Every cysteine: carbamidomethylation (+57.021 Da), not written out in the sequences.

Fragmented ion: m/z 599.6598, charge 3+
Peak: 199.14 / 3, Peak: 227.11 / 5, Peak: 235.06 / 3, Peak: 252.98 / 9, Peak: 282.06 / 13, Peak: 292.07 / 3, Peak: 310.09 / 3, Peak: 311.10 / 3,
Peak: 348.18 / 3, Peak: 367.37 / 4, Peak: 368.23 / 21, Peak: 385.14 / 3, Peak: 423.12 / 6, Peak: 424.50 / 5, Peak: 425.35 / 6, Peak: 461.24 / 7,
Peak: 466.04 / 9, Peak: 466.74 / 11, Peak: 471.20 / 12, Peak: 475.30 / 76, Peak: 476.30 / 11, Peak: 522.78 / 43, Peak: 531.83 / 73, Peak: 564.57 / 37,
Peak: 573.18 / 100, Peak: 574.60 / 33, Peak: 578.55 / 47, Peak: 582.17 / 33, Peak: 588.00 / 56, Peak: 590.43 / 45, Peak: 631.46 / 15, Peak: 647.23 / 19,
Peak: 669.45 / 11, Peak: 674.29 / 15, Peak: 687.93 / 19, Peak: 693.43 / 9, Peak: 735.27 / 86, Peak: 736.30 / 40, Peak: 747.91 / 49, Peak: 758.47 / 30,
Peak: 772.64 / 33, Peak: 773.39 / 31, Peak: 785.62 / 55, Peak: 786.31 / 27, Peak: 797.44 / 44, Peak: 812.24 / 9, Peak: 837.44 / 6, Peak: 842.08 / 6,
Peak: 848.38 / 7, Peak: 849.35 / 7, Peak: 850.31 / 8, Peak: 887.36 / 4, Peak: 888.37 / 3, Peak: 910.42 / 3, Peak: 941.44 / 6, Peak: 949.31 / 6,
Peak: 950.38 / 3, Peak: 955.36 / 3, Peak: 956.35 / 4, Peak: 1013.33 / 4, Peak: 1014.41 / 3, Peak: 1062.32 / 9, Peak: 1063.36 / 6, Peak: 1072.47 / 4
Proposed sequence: DHGLLIYHIPQVEPR(+10)
Match probability: 0.99
Alternative assignments: none found
PTMs: a heavy SILAC label on R15; Mass error: -1.8 ppm; Intensity explained: 40%; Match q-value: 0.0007; Protein match: Small ribosomal subunit protein mS40 (MRPS18B, Q9Y676); Residues: 159-173; Taxon: Homo sapiens; Precursor neutral mass: 1795.958 Da
Identified fragments: b2-H2O = 235.06 | b2 = 252.98 | y2 or a3 = 282.06 | b3-H2O = 292.07 | b3 = 310.09 | y6²⁺ = 368.23 | b4 = 423.12 | b8-H2O²⁺ or b8-NH3²⁺ = 466.74 | b8²⁺ = 475.30 | b9-H2O²⁺ = 522.78 | b9²⁺ = 531.83 | y9²⁺ = 574.60 | y10²⁺ or b6-H2O = 631.46 | y11²⁺ = 687.93 | y6 = 735.27 | y6 M+1 = 736.30 | b13²⁺ = 758.47 | b7 = 812.24 | y7 = 848.38 | b8 = 949.31 | b8 M+1 = 950.38

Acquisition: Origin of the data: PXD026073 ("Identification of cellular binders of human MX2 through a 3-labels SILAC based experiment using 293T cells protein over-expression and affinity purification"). The sample material stems from Homo sapiens. The study searches for cellular proteins that bind the interferon-induced antiviral protein MX2 in human 293T cells. Tagged MX2, MX1, the MX2 R11-13A mutant, GFP or GFP fused to the MX2 amino-terminal domain, or empty vector were over-expressed in cells labelled by 3-plex SILAC, affinity purified, pooled and compared by binding protein ratios. Experimental condition: strain: 293T; material: cell lysate; extract: streptavidin affinity purification. For digestion, trypsin was used. Acquisition was done on LTQ Orbitrap Velos. MS2 resolution: low (0.5 m/z tolerance).